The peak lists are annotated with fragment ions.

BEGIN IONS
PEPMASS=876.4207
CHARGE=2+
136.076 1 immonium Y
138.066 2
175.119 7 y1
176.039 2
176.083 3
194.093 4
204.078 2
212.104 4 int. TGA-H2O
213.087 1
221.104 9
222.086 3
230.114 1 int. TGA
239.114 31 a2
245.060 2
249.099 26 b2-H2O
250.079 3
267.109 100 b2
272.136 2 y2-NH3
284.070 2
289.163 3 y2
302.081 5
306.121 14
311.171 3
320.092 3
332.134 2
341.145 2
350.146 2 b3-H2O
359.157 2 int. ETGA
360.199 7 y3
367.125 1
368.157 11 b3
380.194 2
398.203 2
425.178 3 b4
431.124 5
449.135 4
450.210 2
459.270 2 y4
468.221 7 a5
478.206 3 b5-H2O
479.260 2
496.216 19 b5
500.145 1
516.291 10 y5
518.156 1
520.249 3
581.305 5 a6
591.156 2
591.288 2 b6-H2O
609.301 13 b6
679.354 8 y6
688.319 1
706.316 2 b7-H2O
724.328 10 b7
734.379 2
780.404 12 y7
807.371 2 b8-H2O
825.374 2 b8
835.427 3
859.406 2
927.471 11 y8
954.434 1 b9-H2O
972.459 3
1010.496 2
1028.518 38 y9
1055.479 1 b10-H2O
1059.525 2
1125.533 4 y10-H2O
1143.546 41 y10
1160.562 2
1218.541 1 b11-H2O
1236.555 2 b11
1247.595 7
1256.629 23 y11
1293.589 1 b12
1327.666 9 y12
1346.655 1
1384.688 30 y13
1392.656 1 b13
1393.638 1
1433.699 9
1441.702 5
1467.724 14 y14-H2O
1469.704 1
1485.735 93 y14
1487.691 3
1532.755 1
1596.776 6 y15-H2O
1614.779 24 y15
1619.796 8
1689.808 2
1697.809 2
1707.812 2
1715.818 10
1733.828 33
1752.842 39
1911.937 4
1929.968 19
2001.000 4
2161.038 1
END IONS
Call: HETGAIDTFTYGVANR
Probability correct: 0.99
Theoretical neutral mass: 1750.8275 Da | Cleavages seen: 15 of 15 | Neutral mass: 1750.827 Da | Stretches of unproven order: none

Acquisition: The sample analysed here came from Sordaria macrospora. Conditions of this sample: material: mycelium; medium: Sordaria Westergaard's medium with 50 nM biotin and 40 mg/L arginine; time: 4 days growth; treatment: biotin boost 10 µM, 30 min; extract: biotin affinity purification (Strep-Tactin). Digest: trypsin. Instrument of acquisition: Q Exactive HF. Fragment m/z values are singly charged equivalents where a charge could be assigned, and as recorded otherwise.